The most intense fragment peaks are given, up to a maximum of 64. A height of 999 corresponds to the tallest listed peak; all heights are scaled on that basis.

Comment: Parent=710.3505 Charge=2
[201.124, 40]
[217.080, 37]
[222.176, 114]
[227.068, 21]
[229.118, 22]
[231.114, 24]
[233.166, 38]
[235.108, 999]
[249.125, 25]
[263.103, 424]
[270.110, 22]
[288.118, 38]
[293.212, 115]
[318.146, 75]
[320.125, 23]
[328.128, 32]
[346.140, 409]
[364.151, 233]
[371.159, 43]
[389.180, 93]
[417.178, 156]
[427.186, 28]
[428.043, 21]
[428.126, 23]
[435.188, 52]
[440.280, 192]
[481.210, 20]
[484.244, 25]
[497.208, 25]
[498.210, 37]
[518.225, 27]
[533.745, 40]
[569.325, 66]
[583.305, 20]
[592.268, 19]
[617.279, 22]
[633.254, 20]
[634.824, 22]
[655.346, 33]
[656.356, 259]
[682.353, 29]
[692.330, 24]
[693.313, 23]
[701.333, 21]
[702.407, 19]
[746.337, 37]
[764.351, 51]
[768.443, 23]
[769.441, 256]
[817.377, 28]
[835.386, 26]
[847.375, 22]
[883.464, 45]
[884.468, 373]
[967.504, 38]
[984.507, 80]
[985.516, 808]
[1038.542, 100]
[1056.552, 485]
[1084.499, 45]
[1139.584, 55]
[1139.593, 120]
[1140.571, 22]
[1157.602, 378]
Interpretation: DFTATDLSEFAAK(+4) [almost certain, 99%]
Modified residues: a SILAC label on K13; Matched intensity: 83%; Bond coverage: 10 of 12; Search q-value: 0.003; From protein: 3-ketoacyl-CoA thiolase, mitochondrial (ACAA2, P42765); Organism: Homo sapiens
Peaks accounted for:
int LS 201.124
int TD 217.080
y2 222.176
int DL 229.118
int FT-H2O 231.114
a2 235.108
int FT 249.125
b2 263.103
int ATD-H2O 270.110
int ATD 288.118
y3 293.212
b3-H2O 346.140
b3 364.151
b4-H2O 417.178
b4 435.188
y4 440.280
b5-H2O 518.225
y5 569.325
b6-H2O 633.254
y6 656.356
b7-H2O 746.337
b7 764.351
y7 769.441
y8 884.468
y9-H2O 967.504
y9 985.516
y10-H2O 1038.542
y10 1056.552
y11-H2O 1139.584
y11-NH3 1140.571
y11 1157.602

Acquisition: The sample material stems from Homo sapiens. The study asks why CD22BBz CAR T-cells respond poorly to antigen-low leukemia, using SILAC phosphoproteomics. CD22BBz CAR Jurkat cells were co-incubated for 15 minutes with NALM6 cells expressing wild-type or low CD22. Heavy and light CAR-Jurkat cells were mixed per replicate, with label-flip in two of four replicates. Protease: trypsin. Mass spectrometer: Q Exactive HF-X. Note that fragments of known charge are reported as if singly charged.